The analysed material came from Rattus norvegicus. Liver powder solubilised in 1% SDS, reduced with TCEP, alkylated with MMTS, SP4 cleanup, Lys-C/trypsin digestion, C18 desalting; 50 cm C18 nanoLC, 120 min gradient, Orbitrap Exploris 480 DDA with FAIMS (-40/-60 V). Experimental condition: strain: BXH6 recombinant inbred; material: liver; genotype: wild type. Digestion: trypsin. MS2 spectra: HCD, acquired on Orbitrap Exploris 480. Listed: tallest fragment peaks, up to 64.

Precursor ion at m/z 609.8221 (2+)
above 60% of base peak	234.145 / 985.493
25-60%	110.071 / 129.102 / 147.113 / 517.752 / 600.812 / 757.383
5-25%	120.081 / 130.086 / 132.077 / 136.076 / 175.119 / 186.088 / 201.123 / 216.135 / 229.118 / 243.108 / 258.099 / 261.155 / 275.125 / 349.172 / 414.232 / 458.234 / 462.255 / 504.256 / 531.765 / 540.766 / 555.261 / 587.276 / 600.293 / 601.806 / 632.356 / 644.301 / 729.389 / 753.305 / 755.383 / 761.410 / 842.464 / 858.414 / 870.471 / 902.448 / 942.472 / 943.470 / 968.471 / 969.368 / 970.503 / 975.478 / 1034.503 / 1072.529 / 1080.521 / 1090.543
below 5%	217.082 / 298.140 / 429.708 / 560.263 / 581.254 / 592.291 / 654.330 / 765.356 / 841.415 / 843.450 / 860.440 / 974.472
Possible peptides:
- RSVDEGLLDSK (prob. 99%)
Modifications: none
Precursor mass error: +3.7 ppm
Intensity explained: 60%
Backbone bonds with an ion: 8 of 10
From protein: Guanidino acid hydrolase, mitochondrial (Agmat, Q0D2L3)
Residues: 208-218
Organism: Rattus norvegicus
Observed mass: 1217.630 Da
Peak annotations: y(1)-H2O 129.10, y(1)-NH3 130.09, y(1) 147.11, int(LD-CO) 201.12, y(2)-H2O 216.14, int(LD) 229.12, y(2) 234.15, y(3) 349.17, y(8)-H2O++ 429.71, b(4) 458.23, y(4) 462.26, y(10)++ 531.77, b(5) 587.28, p-H2O++ 600.81, y(6) 632.36, b(6) 644.30, a(7) 729.39, b(7) 757.38, y(7) 761.41, y(8)-H2O 858.41, b(8) 870.47, b(9)-NH3 968.47, b(9) 985.49, b(10) 1072.53